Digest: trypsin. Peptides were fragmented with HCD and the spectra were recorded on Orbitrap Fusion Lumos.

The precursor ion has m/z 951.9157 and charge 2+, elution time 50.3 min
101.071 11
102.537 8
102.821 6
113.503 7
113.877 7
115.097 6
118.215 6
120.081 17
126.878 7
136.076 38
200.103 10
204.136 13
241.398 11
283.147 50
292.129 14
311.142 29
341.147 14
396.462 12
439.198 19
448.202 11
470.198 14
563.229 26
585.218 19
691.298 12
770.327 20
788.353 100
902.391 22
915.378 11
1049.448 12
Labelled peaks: {"y7": 788.353, "a2": 283.147, "immonium Y": 136.076, "b2": 311.142, "y5": 563.229, "y8": 902.391, "y7-H2O": 770.327, "internal PQDEN[+0.9840]": 585.218, "b3": 439.198, "immonium F": 120.081, "internal YQ": 292.129, "internal PQD": 341.147, "y2": 204.136, "y6": 691.298, "y9": 1049.448, "y4": 448.202, "immonium Q": 101.071, "internal QA": 200.103}
Ranking:
* FYQANTEFNPQDEN[+0.9840]GK (high, 98%)
Formula: C83H115N21O31; Calculated monoisotopic mass: 1901.8068 Da; Explained intensity: 82%; Neutral mass: 1901.817 Da